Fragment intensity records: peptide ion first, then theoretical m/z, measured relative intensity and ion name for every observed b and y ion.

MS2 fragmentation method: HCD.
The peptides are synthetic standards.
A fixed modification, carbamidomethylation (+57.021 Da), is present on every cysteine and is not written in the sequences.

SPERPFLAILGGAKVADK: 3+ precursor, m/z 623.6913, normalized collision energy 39
• 147.11/22 (y1)
• 185.09/5 (b2)
• 262.14/9 (y2)
• 280.67/2 (y5^2)
• 284.15/2 (b5^2)
• 316.19/2 (y6^2)
• 333.18/10 (y3)
• 344.70/5 (y7^2)
• 357.68/5 (b6^2)
• 373.21/17 (y8^2)
• 414.22/16 (b7^2)
• 429.76/14 (y9^2)
• 432.25/23 (y4)
• 449.74/29 (b8^2)
• 470.24/15 (b4)
• 486.30/2 (y10^2)
• 506.28/3 (b9^2)
• 560.34/8 (y5)
• 631.38/4 (y6)
• 655.37/2 (b13^2)
• 688.40/11 (y7)
• 714.36/22 (b6)
• 745.42/59 (y8)
• 768.95/1 (b15^2)
• 827.44/26 (b7)
• 842.99/1 (y16^2)
• 858.50/29 (y9)
• 898.48/100 (b8)
• 971.59/5 (y10)
• 1011.56/35 (b9)
• 1042.63/2 (y11)
• 1124.65/1 (b10)
• 1309.73/2 (b13)

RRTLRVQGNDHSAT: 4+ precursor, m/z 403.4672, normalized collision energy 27
• 120.07/8 (y1)
• 191.10/4 (y2)
• 361.22/2 (b9^3)
• 391.76/1 (b6^2)
• 399.56/100 (b10^3)
• 445.24/29 (b11^3)
• 474.26/11 (b12^3)
• 497.93/3 (b13^3)
• 541.32/1 (b9^2)
• 598.83/20 (b10^2)

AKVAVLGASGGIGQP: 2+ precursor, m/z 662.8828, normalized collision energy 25
• 116.07/100 (y1)
• 200.14/8 (b2)
• 244.13/4 (y2)
• 299.21/5 (b3)
• 301.15/8 (y3)
• 370.24/9 (b4)
• 456.27/5 (b11^2)
• 469.31/28 (b5)
• 512.81/7 (b12^2)
• 541.32/8 (b13^2)
• 582.40/30 (b6)
• 605.35/62 (b14^2)
• 615.31/4 (y7)
• 639.42/6 (b7)
• 686.35/2 (y8)
• 710.46/17 (b8)
• 743.37/8 (y9)
• 797.49/7 (b9)
• 854.51/3 (b10)
• 856.45/10 (y10)
• 911.53/24 (b11)
• 955.52/2 (y11)
• 1024.61/36 (b12)
• 1081.64/18 (b13)
• 1209.69/68 (b14)

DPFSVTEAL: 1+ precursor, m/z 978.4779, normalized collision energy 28
• 203.14/8 (y2)
• 213.09/24 (b2)
• 360.16/55 (b3)
• 433.23/8 (y4)
• 447.19/100 (b4)
• 546.26/63 (b5)
• 619.33/8 (y6)
• 647.30/73 (b6)
• 776.35/65 (b7)
• 847.38/90 (b8)

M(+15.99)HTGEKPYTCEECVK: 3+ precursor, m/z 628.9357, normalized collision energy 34
• 136.08/24 (imm. Y)
• 147.11/75 (y1)
• 246.18/17 (y2)
• 285.10/98 (b2)
• 386.15/18 (b3)
• 399.18/10 (b7^2)
• 406.21/22 (y3)
• 412.67/4 (y6^2)
• 480.72/6 (b8^2)
• 535.25/33 (y4)
• 572.21/17 (b5)
• 593.25/34 (y9^2)
• 657.30/18 (y10^2)
• 664.30/27 (y5)
• 675.78/9 (b11^2)
• 700.31/11 (b6)
• 740.30/13 (b12^2)
• 750.33/13 (y12^2)
• 800.85/51 (y13^2)
• 824.33/53 (y6)
• 925.38/76 (y7)
• 1088.44/39 (y8)
• 1185.49/100 (y9)
• 1313.59/4 (y10)

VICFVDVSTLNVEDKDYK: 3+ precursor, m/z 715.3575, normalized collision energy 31
• 147.11/27 (y1)
• 213.16/71 (b2)
• 277.15/1 (y4^2)
• 310.18/100 (y2)
• 373.19/49 (b3)
• 425.20/18 (y3)
• 448.72/1 (y7^2)
• 505.74/4 (y8^2)
• 520.26/8 (b4)
• 553.30/38 (y4)
• 562.29/4 (y9^2)
• 612.81/6 (y10^2)
• 619.33/3 (b5)
• 656.33/19 (y11^2)
• 668.33/26 (y5)
• 705.86/18 (y12^2)
• 734.35/6 (b6)
• 763.37/33 (y13^2)
• 797.37/38 (y6)
• 812.91/33 (y14^2)
• 833.42/2 (b7)
• 886.44/33 (y15^2)
• 896.44/22 (y7)
• 966.46/39 (y16^2)
• 1010.48/49 (y8)
• 1023.00/3 (y17^2)
• 1123.56/28 (y9)
• 1224.61/24 (y10)
• 1311.64/62 (y11)
• 1410.71/15 (y12)
• 1525.74/29 (y13)
• 1624.81/12 (y14)

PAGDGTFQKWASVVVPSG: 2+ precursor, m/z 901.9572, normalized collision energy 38
• 163.07/10 (y2)
• 169.10/18 (b2)
• 226.12/9 (b3)
• 260.12/100 (y3)
• 341.15/24 (b4)
• 359.19/8 (y4)
• 398.17/4 (b5)
• 499.21/8 (b6)
• 544.76/2 (b10^2)
• 580.28/5 (b11^2)
• 623.80/4 (b12^2)
• 646.28/8 (b7)
• 673.33/3 (b13^2)
• 774.34/15 (b8)
• 901.48/2 (y9)
• 902.44/13 (b9)
• 1088.52/5 (b10)
• 1159.55/5 (b11)
• 1246.59/3 (b12)
• 1345.65/4 (b13)
• 1444.72/3 (b14)

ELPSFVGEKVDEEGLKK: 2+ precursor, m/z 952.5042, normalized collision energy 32
• 147.11/4 (y1)
• 243.13/7 (b2)
• 275.21/10 (y2)
• 340.19/1 (b3)
• 388.29/1 (y3)
• 445.31/7 (y4)
• 616.33/2 (y11^2)
• 665.86/4 (y12^2)
• 673.36/3 (b6)
• 703.40/9 (y6)
• 739.40/10 (y13^2)
• 782.91/7 (y14^2)
• 818.43/8 (y7)
• 831.44/100 (y15^2)
• 879.45/2 (b16^2)
• 887.98/6 (y16^2)
• 917.49/9 (y8)
• 1045.59/10 (y9)
• 1086.58/2 (b10)
• 1174.63/6 (y10)
• 1201.61/2 (b11)
• 1231.65/38 (y11)
• 1330.72/16 (y12)
• 1459.70/1 (b13)
• 1477.79/4 (y13)
• 1564.82/6 (y14)
• 1629.80/1 (b15)
• 1661.87/10 (y15)

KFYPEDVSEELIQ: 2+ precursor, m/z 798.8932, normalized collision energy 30
• 147.08/100 (y1)
• 260.16/36 (y2)
• 276.17/2 (b2)
• 439.23/12 (b3)
• 548.25/2 (b9^2)
• 612.77/4 (b10^2)
• 665.33/2 (b5)
• 669.32/1 (b11^2)
• 780.36/6 (b6)
• 879.42/11 (b7)
• 966.46/3 (b8)
• 1095.50/7 (b9)
• 1158.55/1 (y10)
• 1224.54/22 (b10)
• 1337.63/27 (b11)
• 1450.71/10 (b12)